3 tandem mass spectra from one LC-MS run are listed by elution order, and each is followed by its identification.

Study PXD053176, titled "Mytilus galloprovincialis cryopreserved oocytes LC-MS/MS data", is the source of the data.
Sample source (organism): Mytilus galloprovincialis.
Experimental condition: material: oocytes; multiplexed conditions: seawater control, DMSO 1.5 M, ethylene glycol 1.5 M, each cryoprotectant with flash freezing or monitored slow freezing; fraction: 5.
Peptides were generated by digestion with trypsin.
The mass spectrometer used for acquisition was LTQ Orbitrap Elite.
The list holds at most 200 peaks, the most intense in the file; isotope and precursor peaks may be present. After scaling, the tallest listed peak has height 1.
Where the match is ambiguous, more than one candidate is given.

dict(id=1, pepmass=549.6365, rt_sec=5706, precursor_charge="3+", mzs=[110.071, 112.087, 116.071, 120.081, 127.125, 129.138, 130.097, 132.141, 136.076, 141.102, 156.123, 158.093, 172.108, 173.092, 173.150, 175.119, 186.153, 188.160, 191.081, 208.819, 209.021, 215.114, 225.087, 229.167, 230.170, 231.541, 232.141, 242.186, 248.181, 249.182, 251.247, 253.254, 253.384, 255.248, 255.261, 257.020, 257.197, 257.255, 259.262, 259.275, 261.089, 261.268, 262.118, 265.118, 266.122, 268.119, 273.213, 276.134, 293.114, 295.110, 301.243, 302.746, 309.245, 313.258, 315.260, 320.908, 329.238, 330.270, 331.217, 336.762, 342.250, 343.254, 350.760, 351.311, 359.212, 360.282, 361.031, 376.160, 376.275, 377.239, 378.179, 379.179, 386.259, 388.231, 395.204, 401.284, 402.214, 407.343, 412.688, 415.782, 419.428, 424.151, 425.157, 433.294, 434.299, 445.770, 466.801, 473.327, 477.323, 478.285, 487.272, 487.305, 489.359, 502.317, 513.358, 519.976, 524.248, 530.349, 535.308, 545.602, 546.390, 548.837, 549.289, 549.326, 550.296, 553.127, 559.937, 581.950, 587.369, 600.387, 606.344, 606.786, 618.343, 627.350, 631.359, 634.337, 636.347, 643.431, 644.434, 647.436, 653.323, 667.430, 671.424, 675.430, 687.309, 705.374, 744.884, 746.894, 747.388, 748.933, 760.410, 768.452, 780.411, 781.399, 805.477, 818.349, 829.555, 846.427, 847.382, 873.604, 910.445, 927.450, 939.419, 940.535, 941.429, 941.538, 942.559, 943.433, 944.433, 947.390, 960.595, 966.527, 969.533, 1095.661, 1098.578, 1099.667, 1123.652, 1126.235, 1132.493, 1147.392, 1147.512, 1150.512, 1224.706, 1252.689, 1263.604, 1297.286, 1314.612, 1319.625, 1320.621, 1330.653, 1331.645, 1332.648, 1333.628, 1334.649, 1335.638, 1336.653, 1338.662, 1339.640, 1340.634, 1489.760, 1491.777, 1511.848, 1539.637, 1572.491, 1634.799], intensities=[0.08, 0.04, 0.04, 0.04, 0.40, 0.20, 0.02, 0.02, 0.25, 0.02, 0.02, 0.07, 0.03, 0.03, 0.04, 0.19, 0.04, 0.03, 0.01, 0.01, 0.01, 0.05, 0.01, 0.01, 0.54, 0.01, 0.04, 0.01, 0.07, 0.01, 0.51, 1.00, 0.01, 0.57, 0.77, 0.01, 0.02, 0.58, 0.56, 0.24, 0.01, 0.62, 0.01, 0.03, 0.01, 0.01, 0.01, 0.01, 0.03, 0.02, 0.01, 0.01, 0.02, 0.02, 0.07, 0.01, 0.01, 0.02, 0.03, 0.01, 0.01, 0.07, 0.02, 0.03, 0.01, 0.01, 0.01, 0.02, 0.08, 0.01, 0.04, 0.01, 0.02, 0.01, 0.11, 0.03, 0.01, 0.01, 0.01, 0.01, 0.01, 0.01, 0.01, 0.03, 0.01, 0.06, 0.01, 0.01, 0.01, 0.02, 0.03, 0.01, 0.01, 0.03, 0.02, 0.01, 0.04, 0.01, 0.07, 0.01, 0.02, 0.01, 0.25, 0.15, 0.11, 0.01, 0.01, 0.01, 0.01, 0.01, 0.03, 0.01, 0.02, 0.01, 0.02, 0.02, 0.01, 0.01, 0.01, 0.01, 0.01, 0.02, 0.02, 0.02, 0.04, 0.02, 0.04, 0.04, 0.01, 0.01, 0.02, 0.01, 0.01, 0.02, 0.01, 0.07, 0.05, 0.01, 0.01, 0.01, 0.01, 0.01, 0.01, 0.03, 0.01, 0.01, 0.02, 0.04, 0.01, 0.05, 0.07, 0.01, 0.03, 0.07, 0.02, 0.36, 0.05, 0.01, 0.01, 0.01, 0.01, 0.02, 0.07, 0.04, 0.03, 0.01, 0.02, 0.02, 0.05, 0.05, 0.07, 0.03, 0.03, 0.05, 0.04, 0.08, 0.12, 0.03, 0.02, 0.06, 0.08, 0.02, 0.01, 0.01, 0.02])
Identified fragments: 230.170 [cleaved tag]; 127.125 [reporter ion]; 136.076 [immonium Y]; 129.138 [reporter ion]; 175.119 [y(1)]; 395.204 [y(3)]; 158.093 [y(1)-NH3]; 960.595 [b(4)]; 818.349 [y(6)]; 315.260 [a(1)]; 1095.661 [a(5)]; 343.254 [b(1)]; 829.555 [b(3)]; 1123.652 [b(5)]; 947.390 [y(7)]; 215.114 [y(2)-NH3]; 687.309 [y(5)]; 232.141 [y(2)]; 524.248 [y(4)]; 378.179 [y(3)-NH3]; 112.087 [immonium R-NH3]; 618.343 [b(6)-NH3^2]; 350.760 [b(2)^2]; 342.250 [b(2)-NH3^2]; 379.179 [y(3)-NH3 iso1]
Ranking: {"(+229.16)-IK(+229.16)EMYEYGR": "strong, 90%"}
Mods: a TMT 6/10/11-plex tag on the N-terminus and a TMT 6/10/11-plex tag on K2
Elemental formula: C69[13C]8H121N15[15N]2O20S
Calculated monoisotopic mass: 1645.8904 Da
Protein's organism: Mytilus galloprovincialis
Measured neutral mass: 1645.888 Da

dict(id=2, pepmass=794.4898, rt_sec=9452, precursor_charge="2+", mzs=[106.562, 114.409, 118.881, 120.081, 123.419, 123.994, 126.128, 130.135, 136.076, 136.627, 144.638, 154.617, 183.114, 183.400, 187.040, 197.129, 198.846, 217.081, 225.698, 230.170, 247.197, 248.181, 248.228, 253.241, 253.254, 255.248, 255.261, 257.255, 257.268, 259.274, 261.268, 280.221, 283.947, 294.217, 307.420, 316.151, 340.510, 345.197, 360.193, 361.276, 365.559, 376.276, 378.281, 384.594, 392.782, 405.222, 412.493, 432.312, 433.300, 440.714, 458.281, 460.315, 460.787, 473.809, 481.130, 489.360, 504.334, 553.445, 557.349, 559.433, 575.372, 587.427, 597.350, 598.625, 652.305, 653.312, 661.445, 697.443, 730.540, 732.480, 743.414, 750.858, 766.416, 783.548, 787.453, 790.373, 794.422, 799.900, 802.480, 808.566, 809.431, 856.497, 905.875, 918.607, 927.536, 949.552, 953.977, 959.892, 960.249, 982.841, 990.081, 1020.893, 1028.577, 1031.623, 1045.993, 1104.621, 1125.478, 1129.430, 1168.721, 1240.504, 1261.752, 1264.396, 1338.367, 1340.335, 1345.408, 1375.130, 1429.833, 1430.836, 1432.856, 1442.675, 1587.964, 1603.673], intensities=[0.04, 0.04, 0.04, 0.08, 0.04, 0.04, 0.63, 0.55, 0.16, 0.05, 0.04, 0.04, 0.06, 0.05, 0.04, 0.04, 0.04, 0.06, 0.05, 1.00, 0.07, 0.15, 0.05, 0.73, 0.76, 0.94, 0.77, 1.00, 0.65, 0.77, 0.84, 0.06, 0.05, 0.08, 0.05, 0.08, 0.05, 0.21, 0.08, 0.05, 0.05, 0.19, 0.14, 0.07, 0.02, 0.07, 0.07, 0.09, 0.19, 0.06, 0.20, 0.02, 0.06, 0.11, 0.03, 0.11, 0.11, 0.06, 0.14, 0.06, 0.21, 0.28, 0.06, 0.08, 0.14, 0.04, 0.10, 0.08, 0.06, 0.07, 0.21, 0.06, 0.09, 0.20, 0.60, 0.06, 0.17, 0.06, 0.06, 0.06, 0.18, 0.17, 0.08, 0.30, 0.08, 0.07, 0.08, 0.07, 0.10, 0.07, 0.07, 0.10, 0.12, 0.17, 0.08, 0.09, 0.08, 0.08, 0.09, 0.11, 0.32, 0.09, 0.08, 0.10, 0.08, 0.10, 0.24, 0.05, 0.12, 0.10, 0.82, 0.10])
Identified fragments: 230.170 [cleaved tag]; 1587.964 [precursor]; 126.128 [reporter ion]; 130.135 [reporter ion]; 743.414 [b(5)]; 345.197 [b(1)]; 458.281 [b(2)]; 376.276 [y(1)]; 1031.623 [y(8)]; 856.497 [b(6)]; 557.349 [b(3)]; 1028.577 [b(8)]; 489.360 [y(2)]; 661.445 [y(4)]; 927.536 [b(7)]; 732.480 [y(5)]
Ranking: {"(+229.16)-DLVGELATAIK(+229.16)": "strong, 90%"}
Mods: a TMT 6/10/11-plex tag on the N-terminus and a TMT 6/10/11-plex tag on K11
Elemental formula: C66[13C]8H128N14[15N]2O21
Calculated monoisotopic mass: 1586.9649 Da
Protein's organism: Mytilus galloprovincialis
Measured neutral mass: 1586.965 Da

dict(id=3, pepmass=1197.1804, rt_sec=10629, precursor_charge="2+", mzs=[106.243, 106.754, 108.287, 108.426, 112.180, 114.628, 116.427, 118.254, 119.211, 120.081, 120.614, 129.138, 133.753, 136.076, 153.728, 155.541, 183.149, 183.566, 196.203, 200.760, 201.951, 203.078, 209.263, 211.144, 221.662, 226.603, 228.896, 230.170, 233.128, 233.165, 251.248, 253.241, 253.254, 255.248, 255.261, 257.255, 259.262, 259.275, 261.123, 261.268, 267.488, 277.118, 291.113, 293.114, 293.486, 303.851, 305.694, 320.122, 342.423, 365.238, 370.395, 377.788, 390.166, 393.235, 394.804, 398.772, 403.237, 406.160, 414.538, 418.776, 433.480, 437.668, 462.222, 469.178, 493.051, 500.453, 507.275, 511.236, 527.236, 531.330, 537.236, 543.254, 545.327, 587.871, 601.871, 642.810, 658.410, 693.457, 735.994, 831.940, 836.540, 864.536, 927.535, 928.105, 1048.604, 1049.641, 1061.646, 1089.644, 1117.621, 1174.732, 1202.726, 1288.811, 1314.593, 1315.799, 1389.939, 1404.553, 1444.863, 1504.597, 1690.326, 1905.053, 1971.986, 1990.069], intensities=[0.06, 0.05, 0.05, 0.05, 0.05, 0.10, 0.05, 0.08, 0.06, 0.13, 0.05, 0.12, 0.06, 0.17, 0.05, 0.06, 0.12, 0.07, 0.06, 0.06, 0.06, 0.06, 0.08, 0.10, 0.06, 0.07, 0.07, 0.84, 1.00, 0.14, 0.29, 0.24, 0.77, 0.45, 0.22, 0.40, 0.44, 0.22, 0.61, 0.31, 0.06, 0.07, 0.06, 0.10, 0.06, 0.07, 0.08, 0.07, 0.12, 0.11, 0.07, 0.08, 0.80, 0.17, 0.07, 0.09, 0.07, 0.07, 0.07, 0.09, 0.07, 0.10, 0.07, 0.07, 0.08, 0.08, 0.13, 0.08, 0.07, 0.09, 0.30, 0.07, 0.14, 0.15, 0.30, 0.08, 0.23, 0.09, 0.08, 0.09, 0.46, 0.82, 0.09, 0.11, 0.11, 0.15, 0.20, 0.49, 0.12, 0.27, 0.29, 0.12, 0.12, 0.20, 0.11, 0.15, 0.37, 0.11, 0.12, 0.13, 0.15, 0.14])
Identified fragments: 230.170 [cleaved tag]; 864.536 [b(3)]; 1089.644 [b(5)]; 836.540 [a(3)]; 1444.863 [b(8)]; 1202.726 [b(6)]; 1174.732 [a(6)]; 1315.799 [b(7)]; 1061.646 [a(5)]; 136.076 [immonium Y]; 393.235 [b(1)]; 507.275 [b(2)]; 120.081 [immonium F]; 129.138 [reporter ion]; 365.238 [a(1)]
Ranking: {"(+229.16)-YNK(+229.16)PQILEPIPYEFIA": "strong, 90%"}
Mods: a TMT 6/10/11-plex tag on the N-terminus and a TMT 6/10/11-plex tag on K3
Elemental formula: C110[13C]8H179N21[15N]2O29
Calculated monoisotopic mass: 2392.3448 Da
Protein's organism: Mytilus galloprovincialis
Measured neutral mass: 2392.346 Da